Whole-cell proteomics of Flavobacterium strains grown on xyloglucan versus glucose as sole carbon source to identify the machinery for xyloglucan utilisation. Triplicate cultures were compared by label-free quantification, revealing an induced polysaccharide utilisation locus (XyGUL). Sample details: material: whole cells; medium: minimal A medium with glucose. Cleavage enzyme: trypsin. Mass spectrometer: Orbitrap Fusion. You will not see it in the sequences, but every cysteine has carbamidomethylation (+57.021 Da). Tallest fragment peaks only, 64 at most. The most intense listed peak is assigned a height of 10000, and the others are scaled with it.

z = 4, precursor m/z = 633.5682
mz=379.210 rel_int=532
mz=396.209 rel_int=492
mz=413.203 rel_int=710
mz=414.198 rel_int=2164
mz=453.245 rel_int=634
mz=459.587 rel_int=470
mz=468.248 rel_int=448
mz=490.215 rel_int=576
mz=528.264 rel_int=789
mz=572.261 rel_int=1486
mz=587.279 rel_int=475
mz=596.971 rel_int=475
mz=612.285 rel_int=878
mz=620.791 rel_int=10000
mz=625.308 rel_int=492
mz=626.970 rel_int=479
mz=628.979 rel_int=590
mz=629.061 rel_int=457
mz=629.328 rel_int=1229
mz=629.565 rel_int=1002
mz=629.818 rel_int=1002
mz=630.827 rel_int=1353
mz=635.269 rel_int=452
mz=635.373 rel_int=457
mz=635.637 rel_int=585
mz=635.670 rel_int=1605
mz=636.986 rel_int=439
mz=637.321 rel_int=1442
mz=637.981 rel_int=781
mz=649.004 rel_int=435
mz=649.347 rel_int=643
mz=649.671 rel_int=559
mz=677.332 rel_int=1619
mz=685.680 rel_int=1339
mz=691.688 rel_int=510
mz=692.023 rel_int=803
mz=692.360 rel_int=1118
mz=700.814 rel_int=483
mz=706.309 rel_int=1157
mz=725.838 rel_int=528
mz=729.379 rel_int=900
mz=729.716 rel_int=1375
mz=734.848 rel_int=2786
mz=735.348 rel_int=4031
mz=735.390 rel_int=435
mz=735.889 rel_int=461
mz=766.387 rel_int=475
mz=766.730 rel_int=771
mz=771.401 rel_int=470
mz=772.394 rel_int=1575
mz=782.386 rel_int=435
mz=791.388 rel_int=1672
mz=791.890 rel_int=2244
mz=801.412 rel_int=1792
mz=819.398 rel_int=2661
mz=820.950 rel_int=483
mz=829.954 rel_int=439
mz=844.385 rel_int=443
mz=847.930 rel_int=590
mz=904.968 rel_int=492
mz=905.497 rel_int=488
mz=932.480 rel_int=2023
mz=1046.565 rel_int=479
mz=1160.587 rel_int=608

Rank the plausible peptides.
ESEIQHLLIDLPSVDKEHDEGK
ID confidence: near certain

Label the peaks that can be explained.
572.26: y10 2+ | 620.79: y11 2+ | 414.20: y11 3+ | 677.33: y12 2+ | 734.85: y13 2+ | 791.39: y14 2+ | 847.93: y15 2+ | 649.00: y17 3+ | 691.69: y18 3+ | 729.38: y19 3+ | 772.39: y20 3+ | 801.41: y21 3+ | 649.67: b17 3+ | 612.29: y11-NH3 2+ | 725.84: y13-H2O 2+ | 782.39: y14-H2O 2+ | 706.31: b6-H2O | 819.40: b7-H2O | 932.48: b8-H2O | 1160.59: b10-H2O | 629.06: parent-H2O 4+ | 379.21: internal IQH | 413.20: internal DLPS | 692.02: y18 3+ M+1 | 692.36: y18 3+ M+2 | 729.72: y19 3+ M+1 | 735.35: y13 2+ M+1 | 791.89: y14 2+ M+1

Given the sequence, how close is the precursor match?
The calculated value is m/z 633.5711, and the resulting error is -4.5 ppm.

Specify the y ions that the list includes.
y10, y11, y12, y13, y14, y15, y17, y18, y19, y20 and y21.

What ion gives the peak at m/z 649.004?
The peak at m/z 649.004 is assigned to y17 3+, which represents the last 17 residues (HLLIDLPSVDKEHDEGK), charge 3+.